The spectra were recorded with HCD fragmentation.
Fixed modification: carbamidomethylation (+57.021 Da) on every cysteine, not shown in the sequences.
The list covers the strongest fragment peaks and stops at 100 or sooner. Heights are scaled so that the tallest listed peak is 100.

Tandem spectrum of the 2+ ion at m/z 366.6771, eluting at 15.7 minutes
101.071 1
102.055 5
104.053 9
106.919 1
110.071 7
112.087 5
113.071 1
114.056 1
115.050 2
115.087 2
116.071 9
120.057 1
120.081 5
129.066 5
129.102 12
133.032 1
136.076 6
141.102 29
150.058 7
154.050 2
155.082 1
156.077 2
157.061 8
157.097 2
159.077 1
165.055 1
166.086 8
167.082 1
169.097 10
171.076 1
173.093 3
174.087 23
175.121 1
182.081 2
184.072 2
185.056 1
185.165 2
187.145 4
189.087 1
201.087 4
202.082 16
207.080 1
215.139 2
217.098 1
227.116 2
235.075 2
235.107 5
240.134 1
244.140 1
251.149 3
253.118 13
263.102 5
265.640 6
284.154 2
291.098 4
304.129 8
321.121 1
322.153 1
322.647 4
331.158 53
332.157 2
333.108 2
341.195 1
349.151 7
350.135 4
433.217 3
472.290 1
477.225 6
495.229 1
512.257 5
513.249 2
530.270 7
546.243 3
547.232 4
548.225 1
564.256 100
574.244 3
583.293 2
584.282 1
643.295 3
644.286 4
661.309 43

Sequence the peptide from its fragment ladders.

The uncharged mass of the precursor at m/z 366.6771 (2+) is 731.340 Da.

The y series is read from the C-terminus and starts from water plus a proton (19.018):
y1 150.058: +131.040 = M
y2 207.080: +57.022 = G
y3 321.121: +114.041 = N
y4 477.225: +156.104 = R
y5 564.256: +87.031 = S
y6 661.309: +97.053 = P
Intact peptide (MH+) less the final y ion: 71.04 = A

The b series is read from the N-terminus and starts from a proton (1.007):
b2 169.097: +168.090 = tentatively A + P, order unknown
b? 583.293: +414.196 = an unread stretch
Subtract the last b ion from the whole peptide (MH+, less water): 131.04 = M

Peptide: APSRNGM | calculated mass: 731.338 Da.

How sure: 0.99
Matched peaks:
| m/z | ion |
|---|---|
| 104.053 | immonium M |
| 112.087 | immonium R-NH3 |
| 141.102 | a2+ |
| 150.058 | y1+ |
| 169.097 | b2+ |
| 207.080 | y2+ |
| 244.140 | int. SR |
| 321.121 | y3+ |
| 322.153 | y6-H2O++ |
| 322.647 | y6-NH3++ |
| 331.158 | y6++ |
| 341.195 | int. PSR |
| 477.225 | y4+ |
| 512.257 | int. PSRNG |
| 546.243 | y5-H2O+ |
| 547.232 | y5-NH3+ |
| 564.256 | y5+ |
| 583.293 | b6+ |
| 643.295 | y6-H2O+ |
| 644.286 | y6-NH3+ |
| 661.309 | y6+ |